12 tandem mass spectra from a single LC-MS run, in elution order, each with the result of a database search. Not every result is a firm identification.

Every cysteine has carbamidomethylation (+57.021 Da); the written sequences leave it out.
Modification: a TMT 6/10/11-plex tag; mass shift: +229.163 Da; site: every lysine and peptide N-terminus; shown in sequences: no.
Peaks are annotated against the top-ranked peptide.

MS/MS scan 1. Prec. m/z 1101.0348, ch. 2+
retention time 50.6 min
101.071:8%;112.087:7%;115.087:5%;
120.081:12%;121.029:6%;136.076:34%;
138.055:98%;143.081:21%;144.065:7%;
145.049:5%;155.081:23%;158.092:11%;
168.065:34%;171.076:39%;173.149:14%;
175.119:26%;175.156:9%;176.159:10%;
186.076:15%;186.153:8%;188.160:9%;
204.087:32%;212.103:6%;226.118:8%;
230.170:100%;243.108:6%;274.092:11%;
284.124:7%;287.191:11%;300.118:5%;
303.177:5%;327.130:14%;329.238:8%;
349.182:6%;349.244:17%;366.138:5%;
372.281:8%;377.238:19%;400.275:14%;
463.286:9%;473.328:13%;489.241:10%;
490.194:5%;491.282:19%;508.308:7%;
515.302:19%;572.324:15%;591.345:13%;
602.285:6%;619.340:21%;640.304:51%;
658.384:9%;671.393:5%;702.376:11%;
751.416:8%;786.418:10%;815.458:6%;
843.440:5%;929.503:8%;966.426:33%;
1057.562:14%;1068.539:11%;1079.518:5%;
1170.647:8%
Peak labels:
m/z 175.119: y1
m/z 349.182: y3
m/z 640.304: y5
m/z 966.426: y8
m/z 1079.518: y9
m/z 377.238: b1
m/z 491.282: b2
m/z 619.340: b3
m/z 158.092: y1-NH3
m/z 702.376: b4-CH4SO
m/z 815.458: b5-CH4SO
m/z 929.503: b6-CH4SO
m/z 1057.562: b7-CH4SO
m/z 1170.647: b8-CH4SO
m/z 349.244: a1
m/z 463.286: a2
m/z 591.345: a3
m/z 1068.539: p-CH4SO++
m/z 327.130: internal PND
m/z 490.194: internal PNDY
m/z 101.071: imm Q
m/z 112.087: imm R-NH3
m/z 120.081: imm F
m/z 136.076: imm Y
m/z 230.170: tag ion
Sequence: FNQM(+15.99)LNQIPNDYQSSR isolated at M+1 (95%)

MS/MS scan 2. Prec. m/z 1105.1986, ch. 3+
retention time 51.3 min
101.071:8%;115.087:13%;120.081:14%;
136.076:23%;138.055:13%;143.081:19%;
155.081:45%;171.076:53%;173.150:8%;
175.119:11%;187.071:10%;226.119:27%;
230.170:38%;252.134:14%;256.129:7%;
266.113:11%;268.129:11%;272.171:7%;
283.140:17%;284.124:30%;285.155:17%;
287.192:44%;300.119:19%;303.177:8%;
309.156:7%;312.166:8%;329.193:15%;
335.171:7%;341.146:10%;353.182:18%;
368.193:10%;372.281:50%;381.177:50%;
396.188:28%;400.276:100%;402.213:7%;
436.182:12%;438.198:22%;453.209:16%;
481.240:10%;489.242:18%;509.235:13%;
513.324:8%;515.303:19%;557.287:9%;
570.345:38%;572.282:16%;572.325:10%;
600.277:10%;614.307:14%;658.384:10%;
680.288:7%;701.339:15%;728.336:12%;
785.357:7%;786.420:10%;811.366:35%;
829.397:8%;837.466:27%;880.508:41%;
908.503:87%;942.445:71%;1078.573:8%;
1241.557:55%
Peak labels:
m/z 175.119: y1
m/z 272.171: y2
m/z 329.193: y3
m/z 557.287: y5
m/z 614.307: y6
m/z 701.339: y7
m/z 829.397: y9
m/z 942.445: y10
m/z 1241.557: y13
m/z 811.366: y17++
m/z 287.192: b1
m/z 400.276: b2
m/z 513.324: b3
m/z 570.345: b4
m/z 837.466: b7
m/z 908.503: b8
m/z 1078.573: b10
m/z 312.166: y3-NH3
m/z 372.281: a2
m/z 880.508: a8
m/z 143.081: internal P(+15.99)G-CO
m/z 155.081: internal GP
m/z 171.076: internal P(+15.99)G
m/z 187.071: internal GE
m/z 226.119: internal PQ
m/z 252.134: internal GPP
m/z 266.113: internal PGE-H2O
m/z 268.129: internal P(+15.99)GP
m/z 283.140: internal GPQ
m/z 284.124: internal PGE
m/z 300.119: internal GEP(+15.99)
m/z 309.156: internal GPPG
m/z 381.177: internal P(+15.99)GPP(+15.99)
m/z 396.188: internal P(+15.99)GPQ
m/z 438.198: internal P(+15.99)GPP(+15.99)G
m/z 453.209: internal P(+15.99)GPQG
m/z 509.235: internal P(+15.99)GPP(+15.99)GA
m/z 600.277: internal P(+15.99)GPQGF
m/z 101.071: imm Q
m/z 120.081: imm F
m/z 230.170: tag ion
Sequence: GLP(+15.99)GPP(+15.99)GAP(+15.99)GPQGFQGPPGEP(+15.99)GEP(+15.99)GASGPMGPR (70%)

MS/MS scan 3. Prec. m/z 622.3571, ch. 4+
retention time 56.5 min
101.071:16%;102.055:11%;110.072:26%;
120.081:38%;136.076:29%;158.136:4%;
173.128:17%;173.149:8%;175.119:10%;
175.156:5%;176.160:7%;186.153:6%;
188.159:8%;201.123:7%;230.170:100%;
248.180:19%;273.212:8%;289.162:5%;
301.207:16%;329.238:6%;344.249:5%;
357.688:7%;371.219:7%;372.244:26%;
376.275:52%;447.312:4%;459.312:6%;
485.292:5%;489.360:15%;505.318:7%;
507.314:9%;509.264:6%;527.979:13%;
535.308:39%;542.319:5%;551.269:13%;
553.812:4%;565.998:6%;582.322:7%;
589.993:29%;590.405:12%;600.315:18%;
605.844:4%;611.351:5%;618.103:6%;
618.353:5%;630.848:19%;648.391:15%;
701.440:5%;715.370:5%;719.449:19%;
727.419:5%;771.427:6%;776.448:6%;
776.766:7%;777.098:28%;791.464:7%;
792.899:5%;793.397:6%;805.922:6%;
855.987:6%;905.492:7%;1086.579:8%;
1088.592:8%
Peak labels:
m/z 376.275: y1
m/z 489.360: y2
m/z 590.405: y3
m/z 719.449: y4
m/z 791.464: y10++
m/z 527.979: y10+++
m/z 855.987: y11++
m/z 301.207: b1
m/z 372.244: b2
m/z 535.308: b3
m/z 648.391: b4
m/z 776.448: b5
m/z 905.492: b6
m/z 701.440: y4-H2O
m/z 273.212: a1
m/z 344.249: a2
m/z 507.314: a3
m/z 618.103: p-NH3++++
m/z 101.071: imm Q
m/z 102.055: imm E
m/z 136.076: imm Y
m/z 230.170: tag ion
m/z 618.353: p-NH3++++ isotope
Sequence: AAYLQETGKPLDETLK with a sodium ion in place of a proton (+21.982 Da) (unlocalised) (90%)

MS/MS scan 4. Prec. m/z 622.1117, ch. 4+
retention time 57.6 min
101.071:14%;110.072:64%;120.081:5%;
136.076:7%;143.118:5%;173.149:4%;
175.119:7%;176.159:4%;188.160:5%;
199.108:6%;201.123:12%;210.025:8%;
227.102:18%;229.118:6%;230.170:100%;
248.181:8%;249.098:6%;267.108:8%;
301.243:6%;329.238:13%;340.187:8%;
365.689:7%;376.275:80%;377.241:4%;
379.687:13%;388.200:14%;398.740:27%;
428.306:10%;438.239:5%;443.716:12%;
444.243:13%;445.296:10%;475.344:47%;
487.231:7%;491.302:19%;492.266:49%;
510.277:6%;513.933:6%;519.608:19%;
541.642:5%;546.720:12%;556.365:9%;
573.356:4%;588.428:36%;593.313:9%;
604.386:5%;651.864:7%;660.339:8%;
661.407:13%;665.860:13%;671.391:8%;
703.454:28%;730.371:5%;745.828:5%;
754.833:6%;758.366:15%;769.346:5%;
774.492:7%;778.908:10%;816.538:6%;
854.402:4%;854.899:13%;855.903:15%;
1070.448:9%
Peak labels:
m/z 376.275: y1
m/z 475.344: y2
m/z 588.428: y3
m/z 703.454: y4
m/z 816.538: y5
m/z 377.241: b1
m/z 492.266: b2
m/z 758.366: b4
m/z 379.687: b4++
m/z 443.716: b5++
m/z 487.231: b6++
m/z 665.860: b7++
m/z 444.243: b7+++
m/z 778.908: b9++
m/z 519.608: b9+++
m/z 593.313: a3
m/z 730.371: a4
m/z 199.108: internal PE-CO
m/z 201.123: internal LN(+0.98)-CO
m/z 227.102: internal PE
m/z 229.118: internal LN(+0.98)
m/z 249.098: internal EH-H2O
m/z 267.108: internal EH
m/z 340.187: internal PEI
m/z 445.296: internal SK
m/z 573.356: internal QSK
m/z 671.391: internal SKPE
m/z 101.071: imm Q
m/z 110.072: imm H
m/z 120.081: imm F
m/z 230.170: tag ion
Sequence: FDEHQSKPEILN(+0.98)LVK (99%)

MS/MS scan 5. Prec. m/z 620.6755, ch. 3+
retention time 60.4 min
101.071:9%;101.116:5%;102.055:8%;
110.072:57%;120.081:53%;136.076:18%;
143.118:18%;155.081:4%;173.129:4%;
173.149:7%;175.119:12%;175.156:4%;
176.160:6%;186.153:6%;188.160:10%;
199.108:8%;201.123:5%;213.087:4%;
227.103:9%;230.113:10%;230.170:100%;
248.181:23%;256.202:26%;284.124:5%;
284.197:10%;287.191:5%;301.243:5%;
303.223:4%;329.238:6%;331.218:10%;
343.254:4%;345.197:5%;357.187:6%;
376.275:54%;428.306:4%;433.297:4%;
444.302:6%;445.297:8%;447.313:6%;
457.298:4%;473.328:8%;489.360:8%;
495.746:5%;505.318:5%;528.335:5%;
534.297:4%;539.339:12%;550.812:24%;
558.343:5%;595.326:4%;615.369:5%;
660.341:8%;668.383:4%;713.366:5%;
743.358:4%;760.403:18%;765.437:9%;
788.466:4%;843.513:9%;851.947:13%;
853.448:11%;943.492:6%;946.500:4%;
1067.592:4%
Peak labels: nothing assigned
Sequence: unassigned

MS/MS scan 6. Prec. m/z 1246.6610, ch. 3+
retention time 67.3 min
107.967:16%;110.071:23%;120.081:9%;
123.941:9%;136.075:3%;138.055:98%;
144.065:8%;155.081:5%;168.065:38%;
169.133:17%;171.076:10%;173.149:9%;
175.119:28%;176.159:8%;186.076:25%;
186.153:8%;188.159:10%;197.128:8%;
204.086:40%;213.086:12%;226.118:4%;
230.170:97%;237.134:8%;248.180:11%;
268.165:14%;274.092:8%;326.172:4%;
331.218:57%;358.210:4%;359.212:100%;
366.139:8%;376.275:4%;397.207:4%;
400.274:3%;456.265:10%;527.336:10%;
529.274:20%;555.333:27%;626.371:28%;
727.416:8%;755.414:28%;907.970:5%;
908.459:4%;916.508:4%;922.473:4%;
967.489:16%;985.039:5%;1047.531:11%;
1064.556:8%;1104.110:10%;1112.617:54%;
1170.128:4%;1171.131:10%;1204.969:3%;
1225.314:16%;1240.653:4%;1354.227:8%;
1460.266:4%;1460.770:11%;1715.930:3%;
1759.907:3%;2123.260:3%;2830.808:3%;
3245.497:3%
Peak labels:
m/z 175.119: y1
m/z 529.274: y4
m/z 1064.556: y9
m/z 916.508: y16++
m/z 985.039: y17++
m/z 1112.617: y20++
m/z 1170.128: y21++
m/z 359.212: b1
m/z 456.265: b2
m/z 555.333: b3
m/z 626.371: b4
m/z 755.414: b5
m/z 967.489: b7
m/z 1047.531: y9-NH3
m/z 1715.930: y15-NH3
m/z 1104.110: y20-NH3++
m/z 331.218: a1
m/z 527.336: a3
m/z 727.416: a5
m/z 1225.314: p-CH4SO+++
m/z 1240.653: p-H2O+++
m/z 169.133: internal PV-CO
m/z 197.128: internal PV
m/z 213.086: internal PD
m/z 226.118: internal QP
m/z 237.134: internal VH
m/z 268.165: internal PVA
m/z 326.172: internal PDI
m/z 397.207: internal PVAE
m/z 110.071: imm H
m/z 230.170: tag ion
Sequence: EPVAEPDIM(+15.99)ATN(+0.98)GVVHVITNVLQPPANRPQER (65%) or EPVAEPDIM(+15.99)ATNGVVHVITNVLQPPANRPQER isolated at M+1 (20%)
The extra dalton could be deamidation or an isotope peak.

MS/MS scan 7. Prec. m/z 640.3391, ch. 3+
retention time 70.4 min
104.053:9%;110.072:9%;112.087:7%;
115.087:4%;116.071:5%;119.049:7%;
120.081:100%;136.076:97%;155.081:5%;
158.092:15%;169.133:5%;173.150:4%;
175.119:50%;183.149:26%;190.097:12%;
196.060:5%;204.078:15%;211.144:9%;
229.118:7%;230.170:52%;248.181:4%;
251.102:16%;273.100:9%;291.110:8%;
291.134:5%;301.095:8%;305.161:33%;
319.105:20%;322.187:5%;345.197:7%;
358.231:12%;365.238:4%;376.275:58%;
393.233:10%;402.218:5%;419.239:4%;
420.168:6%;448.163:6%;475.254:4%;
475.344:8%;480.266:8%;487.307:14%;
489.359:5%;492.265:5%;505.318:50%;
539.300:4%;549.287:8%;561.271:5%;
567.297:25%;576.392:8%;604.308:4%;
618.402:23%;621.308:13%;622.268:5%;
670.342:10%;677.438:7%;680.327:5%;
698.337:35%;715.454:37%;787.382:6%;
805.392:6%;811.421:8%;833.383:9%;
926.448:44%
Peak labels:
m/z 376.275: y1
m/z 505.318: y2
m/z 618.402: y3
m/z 715.454: y4
m/z 358.231: y4++
m/z 393.233: b1
m/z 480.266: b2
m/z 567.297: b3
m/z 698.337: b4
m/z 811.421: b5
m/z 926.448: b6
m/z 487.307: y2-H2O
m/z 549.287: b3-H2O
m/z 680.327: b4-H2O
m/z 365.238: a1
m/z 539.300: a3
m/z 670.342: a4
m/z 183.149: internal PL-CO
m/z 211.144: internal PL
m/z 229.118: internal ID
m/z 104.053: imm M
m/z 136.076: imm Y
m/z 230.170: tag ion
Sequence: YSSMIDYNPLEK isolated at M+1 (98%)

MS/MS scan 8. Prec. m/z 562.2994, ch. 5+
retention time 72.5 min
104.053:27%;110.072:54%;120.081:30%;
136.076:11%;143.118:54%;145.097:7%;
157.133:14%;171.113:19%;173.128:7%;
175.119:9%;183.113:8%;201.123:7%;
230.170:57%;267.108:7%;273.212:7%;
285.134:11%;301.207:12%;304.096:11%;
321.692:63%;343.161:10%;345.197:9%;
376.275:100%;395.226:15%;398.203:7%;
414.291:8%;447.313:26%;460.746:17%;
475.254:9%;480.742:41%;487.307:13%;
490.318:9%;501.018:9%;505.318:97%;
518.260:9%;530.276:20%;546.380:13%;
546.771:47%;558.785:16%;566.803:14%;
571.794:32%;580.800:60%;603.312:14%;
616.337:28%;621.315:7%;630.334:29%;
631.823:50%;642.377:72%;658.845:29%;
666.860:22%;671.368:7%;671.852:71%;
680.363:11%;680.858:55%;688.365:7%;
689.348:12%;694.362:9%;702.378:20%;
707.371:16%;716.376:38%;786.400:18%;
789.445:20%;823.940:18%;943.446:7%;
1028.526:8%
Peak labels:
m/z 376.275: y1
m/z 505.318: y2
m/z 642.377: y3
m/z 321.692: y3++
m/z 789.445: y4
m/z 395.226: y4++
m/z 460.746: y5++
m/z 518.260: y6++
m/z 546.771: y7++
m/z 603.312: y8++
m/z 631.823: y9++
m/z 688.365: y10++
m/z 823.940: y13++
m/z 616.337: y15+++
m/z 301.207: b1
m/z 414.291: b2
m/z 689.348: b4
m/z 480.742: b6++
m/z 530.276: b7++
m/z 580.800: b8++
m/z 630.334: b9++
m/z 680.858: b10++
m/z 716.376: b11++
m/z 487.307: y2-H2O
m/z 943.446: b6-NH3
m/z 571.794: b8-H2O++
m/z 671.852: b10-H2O++
m/z 707.371: b11-H2O++
m/z 273.212: a1
m/z 143.118: internal IG-CO
m/z 171.113: internal IG
m/z 173.128: internal VT-CO
m/z 183.113: internal VT-H2O
m/z 201.123: internal VT
m/z 267.108: internal HE
m/z 285.134: internal FH
m/z 304.096: internal GDM
m/z 343.161: internal GIGD
m/z 104.053: imm M
m/z 110.072: imm H
m/z 120.081: imm F
m/z 230.170: tag ion
Sequence: ALCDRDVTVTAIGIGDMFHEK isolated at M+1 (99%)

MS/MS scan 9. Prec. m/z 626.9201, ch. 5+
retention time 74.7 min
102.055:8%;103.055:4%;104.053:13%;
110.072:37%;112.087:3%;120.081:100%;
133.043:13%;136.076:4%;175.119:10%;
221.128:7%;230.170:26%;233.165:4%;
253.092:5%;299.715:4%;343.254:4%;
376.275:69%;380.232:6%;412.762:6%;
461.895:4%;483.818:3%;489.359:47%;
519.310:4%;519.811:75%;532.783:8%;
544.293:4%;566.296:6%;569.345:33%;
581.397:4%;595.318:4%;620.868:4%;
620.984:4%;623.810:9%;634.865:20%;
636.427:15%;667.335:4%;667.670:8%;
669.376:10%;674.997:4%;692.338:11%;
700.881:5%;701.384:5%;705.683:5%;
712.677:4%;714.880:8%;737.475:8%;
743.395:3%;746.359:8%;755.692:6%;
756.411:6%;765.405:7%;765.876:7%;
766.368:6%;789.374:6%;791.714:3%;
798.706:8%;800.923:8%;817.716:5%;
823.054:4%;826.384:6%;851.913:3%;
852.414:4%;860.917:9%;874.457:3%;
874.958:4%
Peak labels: nothing assigned
Sequence: unidentified

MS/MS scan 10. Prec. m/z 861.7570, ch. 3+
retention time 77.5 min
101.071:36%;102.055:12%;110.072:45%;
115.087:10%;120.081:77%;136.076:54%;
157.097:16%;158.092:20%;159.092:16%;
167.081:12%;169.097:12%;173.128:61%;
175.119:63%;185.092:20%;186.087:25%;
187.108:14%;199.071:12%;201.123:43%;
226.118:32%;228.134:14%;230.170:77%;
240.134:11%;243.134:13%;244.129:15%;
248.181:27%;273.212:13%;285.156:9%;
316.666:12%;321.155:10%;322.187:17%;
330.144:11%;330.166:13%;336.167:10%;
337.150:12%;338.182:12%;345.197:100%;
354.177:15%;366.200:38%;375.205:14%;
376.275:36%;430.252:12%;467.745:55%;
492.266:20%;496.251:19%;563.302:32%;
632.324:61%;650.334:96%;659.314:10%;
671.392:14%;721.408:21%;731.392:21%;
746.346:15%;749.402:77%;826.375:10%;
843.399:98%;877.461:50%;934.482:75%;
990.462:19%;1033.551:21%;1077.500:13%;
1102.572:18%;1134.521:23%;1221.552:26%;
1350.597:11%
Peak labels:
m/z 175.119: y1
m/z 338.182: y2
m/z 496.251: y4
m/z 659.314: y5
m/z 746.346: y6
m/z 843.399: y7
m/z 990.462: y8
m/z 1077.500: y9
m/z 1134.521: y10
m/z 1221.552: y11
m/z 1350.597: y12
m/z 345.197: b1
m/z 492.266: b2
m/z 563.302: b3
m/z 650.334: b4
m/z 749.402: b5
m/z 877.461: b6
m/z 934.482: b7
m/z 1033.551: b8
m/z 158.092: y1-NH3
m/z 321.155: y2-NH3
m/z 826.375: y7-NH3
m/z 632.324: b4-H2O
m/z 731.392: b5-H2O
m/z 1102.572: b9-H2O
m/z 721.408: a5
m/z 157.097: internal GV
m/z 167.081: internal PS-H2O
m/z 169.097: internal SV-H2O
m/z 173.128: internal SL-CO
m/z 185.092: internal PS
m/z 186.087: internal QG
m/z 187.108: internal SV
m/z 201.123: internal SL
m/z 226.118: internal GVS-H2O
m/z 228.134: internal VQ
m/z 243.134: internal LE
m/z 244.129: internal GVS
m/z 285.156: internal VQG
m/z 330.166: internal SLE
m/z 101.071: imm Q
m/z 102.055: imm E
m/z 120.081: imm F
m/z 136.076: imm Y
m/z 230.170: tag ion
Sequence: N(+0.98)FASVQGVSLESGSFPSYSAYR (99%)

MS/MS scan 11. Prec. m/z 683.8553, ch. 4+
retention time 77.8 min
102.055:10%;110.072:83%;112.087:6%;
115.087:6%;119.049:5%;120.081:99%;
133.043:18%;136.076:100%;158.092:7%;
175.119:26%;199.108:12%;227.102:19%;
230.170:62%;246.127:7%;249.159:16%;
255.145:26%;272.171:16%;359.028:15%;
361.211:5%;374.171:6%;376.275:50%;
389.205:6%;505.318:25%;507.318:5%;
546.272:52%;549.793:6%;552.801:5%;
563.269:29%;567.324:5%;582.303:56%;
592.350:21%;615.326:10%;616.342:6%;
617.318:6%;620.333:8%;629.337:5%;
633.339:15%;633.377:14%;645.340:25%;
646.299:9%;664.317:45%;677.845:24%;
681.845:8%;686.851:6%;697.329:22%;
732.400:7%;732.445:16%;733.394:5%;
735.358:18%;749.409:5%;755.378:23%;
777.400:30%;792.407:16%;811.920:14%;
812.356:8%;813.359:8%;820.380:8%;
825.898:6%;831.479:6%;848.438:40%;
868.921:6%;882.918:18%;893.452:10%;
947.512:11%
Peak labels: nothing assigned
Sequence: none found

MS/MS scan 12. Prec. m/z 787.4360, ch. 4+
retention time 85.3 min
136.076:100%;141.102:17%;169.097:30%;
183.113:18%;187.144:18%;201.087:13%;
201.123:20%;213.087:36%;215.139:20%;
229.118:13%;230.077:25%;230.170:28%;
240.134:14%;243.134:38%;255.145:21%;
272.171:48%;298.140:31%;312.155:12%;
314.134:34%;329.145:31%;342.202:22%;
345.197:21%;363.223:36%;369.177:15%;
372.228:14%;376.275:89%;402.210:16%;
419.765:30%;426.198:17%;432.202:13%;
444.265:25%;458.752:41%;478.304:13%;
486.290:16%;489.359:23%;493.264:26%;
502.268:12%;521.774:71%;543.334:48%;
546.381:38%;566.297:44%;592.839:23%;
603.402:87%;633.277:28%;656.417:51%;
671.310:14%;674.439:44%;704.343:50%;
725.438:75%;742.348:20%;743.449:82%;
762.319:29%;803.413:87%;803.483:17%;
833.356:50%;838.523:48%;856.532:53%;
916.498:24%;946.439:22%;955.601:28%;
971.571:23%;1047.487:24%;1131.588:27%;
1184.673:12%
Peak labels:
m/z 376.275: y1
m/z 489.359: y2
m/z 546.381: y3
m/z 603.402: y4
m/z 674.439: y5
m/z 803.483: y6
m/z 971.571: y8
m/z 486.290: y8++
m/z 345.197: b1
m/z 704.343: b4
m/z 803.413: b5
m/z 916.498: b6
m/z 1131.588: b9
m/z 298.140: internal PAE
m/z 312.155: internal PDV
m/z 314.134: internal PDT
m/z 329.145: internal AEAG
m/z 342.202: internal IEV
m/z 369.177: internal PAEA
m/z 426.198: internal PAEAG
m/z 136.076: imm Y
m/z 230.170: tag ion
Sequence: DFPDVISGAYIIEVIPDTPAEAGGLK isolated at M+1 (90%)

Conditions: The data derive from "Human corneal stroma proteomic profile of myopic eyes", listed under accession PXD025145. The analysed material came from Homo sapiens. Experimental condition: run type: fraction series; material: corneal stroma tissue (surgical lenticule); clinical group: myopia; tmt channels: low myopia (3 pools) and high myopia (3 pools); fraction: fraction 8. The peptides result from digestion with trypsin. Instrument and fragmentation method: Q Exactive, HCD.